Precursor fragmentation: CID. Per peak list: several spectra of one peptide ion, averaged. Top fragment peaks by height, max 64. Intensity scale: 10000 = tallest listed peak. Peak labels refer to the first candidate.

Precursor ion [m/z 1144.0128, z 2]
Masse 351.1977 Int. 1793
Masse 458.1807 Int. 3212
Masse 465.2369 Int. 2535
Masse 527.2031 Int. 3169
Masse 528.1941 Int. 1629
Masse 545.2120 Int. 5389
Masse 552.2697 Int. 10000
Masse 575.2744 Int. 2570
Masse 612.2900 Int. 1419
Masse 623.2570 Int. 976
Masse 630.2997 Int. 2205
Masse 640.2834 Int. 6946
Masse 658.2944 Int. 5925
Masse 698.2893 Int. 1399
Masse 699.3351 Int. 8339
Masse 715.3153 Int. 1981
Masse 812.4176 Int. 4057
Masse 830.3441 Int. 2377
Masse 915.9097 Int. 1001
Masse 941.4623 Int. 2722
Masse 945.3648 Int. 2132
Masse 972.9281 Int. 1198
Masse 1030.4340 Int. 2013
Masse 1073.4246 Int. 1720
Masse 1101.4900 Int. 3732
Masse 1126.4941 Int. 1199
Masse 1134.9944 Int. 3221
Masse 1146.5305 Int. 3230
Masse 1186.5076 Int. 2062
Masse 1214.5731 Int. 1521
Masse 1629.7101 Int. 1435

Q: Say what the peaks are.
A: 351.1977 y3+; 465.2369 y4+; 552.2697 y5+; 699.3351 y6+; 812.4176 y7+; 941.4623 y8+; 1101.4900 y9+; 1214.5731 y10+; 1629.7101 y14+; 972.9281 y17++; 1030.4340 y18++; 458.1807 b4+; 545.2120 b5+; 658.2944 b6+; 715.3153 b7+; 830.3441 b8+; 945.3648 b9+; 1073.4246 b10+; 1186.5076 b11+; 527.2031 b5-H2O+; 640.2834 b6-H2O+; 698.2893 b7-NH3+; 630.2997 a6+; 1134.9944 parent-H2O++

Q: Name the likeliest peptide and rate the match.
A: NLDDSIGDDQLC[+57.0215]ELFSNFGK
Certainty: very high, 99%

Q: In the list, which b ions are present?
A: b4, b5, b6, b7, b8, b9, b10 and b11.

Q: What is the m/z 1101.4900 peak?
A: At m/z 1101.4900 the ion is y9+, which denotes the last 9 residues (CELFSNFGK), charge 1+.

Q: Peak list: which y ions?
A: y3, y4, y5, y6, y7, y8, y9, y10, y14, y17 and y18.

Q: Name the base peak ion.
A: Ion y5+ is the peak at m/z 552.2697: the last 5 residues (SNFGK), charge 1+.